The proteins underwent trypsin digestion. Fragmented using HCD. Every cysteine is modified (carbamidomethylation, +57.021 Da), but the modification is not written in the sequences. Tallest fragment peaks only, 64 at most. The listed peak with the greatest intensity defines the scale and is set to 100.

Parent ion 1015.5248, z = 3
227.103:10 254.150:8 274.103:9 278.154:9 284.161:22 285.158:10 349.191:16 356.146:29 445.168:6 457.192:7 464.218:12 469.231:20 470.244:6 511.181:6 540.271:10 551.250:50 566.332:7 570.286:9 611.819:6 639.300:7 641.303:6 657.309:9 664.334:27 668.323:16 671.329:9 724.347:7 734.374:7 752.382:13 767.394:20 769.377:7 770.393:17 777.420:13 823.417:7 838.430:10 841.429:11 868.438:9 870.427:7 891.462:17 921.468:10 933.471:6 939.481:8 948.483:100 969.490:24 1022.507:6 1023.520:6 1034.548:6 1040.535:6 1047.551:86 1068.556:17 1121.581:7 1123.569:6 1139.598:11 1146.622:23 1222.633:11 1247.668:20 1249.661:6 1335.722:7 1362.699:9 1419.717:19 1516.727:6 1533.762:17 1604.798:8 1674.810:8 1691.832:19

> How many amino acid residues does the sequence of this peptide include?
Number of residues: 30.

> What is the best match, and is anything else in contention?
VTTPEEIAQVATISANGDTVVGNLISDAMK (99%)

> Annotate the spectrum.
227.10 = int. PE; 274.10 = int. GDT; 278.15 = y2; 284.16 = b3-H2O; 285.16 = int. GNL; 349.19 = y3; 356.15 = int. PEE; 457.19 = int. TPEE; 464.22 = y4; 469.23 = int. PEEI; 540.27 = int. PEEIA; 551.25 = y5; 639.30 = b6-H2O; 657.31 = b6; 664.33 = y6; 668.32 = int. PEEIAQ; 752.38 = b7-H2O; 770.39 = b7; 777.42 = y7; 823.42 = b8-H2O; 841.43 = b8; 891.46 = y8; 948.48 = y9; 969.49 = b9; 1047.55 = y10; 1068.56 = b10; 1121.58 = b11-H2O; 1139.60 = b11; 1146.62 = y11; 1222.63 = b12-H2O; 1247.67 = y12; 1335.72 = b13-H2O; 1362.70 = y13; 1419.72 = y14; 1516.73 = y15-NH3; 1533.76 = y15; 1604.80 = y16; 1674.81 = y17-NH3; 1691.83 = y17

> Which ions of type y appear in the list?
y2, y3, y4, y5, y6, y7, y8, y9, y10, y11, y12, y13, y14, y15, y16 and y17.

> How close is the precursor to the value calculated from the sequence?
Theory gives m/z 1015.5201; the error is then +4.7 ppm.

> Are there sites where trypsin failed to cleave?
None present.

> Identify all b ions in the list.
b6, b7, b8, b9, b10 and b11.